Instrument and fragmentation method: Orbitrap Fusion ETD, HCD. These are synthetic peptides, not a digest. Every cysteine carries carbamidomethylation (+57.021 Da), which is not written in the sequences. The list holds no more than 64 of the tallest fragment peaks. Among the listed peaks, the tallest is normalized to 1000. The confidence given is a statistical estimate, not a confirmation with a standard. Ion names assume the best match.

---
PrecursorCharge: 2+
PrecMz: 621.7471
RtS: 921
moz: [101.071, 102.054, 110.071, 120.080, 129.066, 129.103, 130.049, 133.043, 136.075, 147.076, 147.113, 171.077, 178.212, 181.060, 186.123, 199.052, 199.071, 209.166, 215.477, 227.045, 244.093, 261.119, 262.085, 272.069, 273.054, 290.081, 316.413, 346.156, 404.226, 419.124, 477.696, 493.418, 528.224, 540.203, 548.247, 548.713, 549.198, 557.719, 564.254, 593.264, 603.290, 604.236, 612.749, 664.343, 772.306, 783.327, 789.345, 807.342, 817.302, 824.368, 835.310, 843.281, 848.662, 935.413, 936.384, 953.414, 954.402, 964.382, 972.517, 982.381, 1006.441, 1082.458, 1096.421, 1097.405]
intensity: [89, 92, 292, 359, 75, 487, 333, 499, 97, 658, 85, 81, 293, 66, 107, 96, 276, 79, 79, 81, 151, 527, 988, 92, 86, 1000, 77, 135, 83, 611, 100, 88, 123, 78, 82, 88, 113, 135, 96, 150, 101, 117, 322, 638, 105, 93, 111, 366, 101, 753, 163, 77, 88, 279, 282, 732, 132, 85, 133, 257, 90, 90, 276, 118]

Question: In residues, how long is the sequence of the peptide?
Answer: 10 residues long.

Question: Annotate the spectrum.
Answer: 101.071 immonium Q | 102.054 immonium E | 120.080 immonium F | 129.066 y1-H2O | 130.049 y1-NH3 | 133.043 a1 | 147.076 y1 | 186.123 internal GK | 244.093 y2-NH3 | 261.119 y2 | 262.085 a2 | 272.069 b2-H2O | 290.081 b2 | 346.156 internal CGK | 404.226 internal GKAF | 419.124 b3 | 540.203 b9-NH3²⁺ | 548.713 b9²⁺ | 664.343 y6 | 807.342 y7-NH3 | 817.302 b7-H2O | 824.368 y7 | 835.310 b7 | 935.413 y8-H2O | 936.384 y8-NH3 | 953.414 y8 | 954.402 y8 isotope | 982.381 b8 | 1082.458 y9 | 1096.421 b9

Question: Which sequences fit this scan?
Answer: CEECGKAFNQ
Confidence in the match: very strong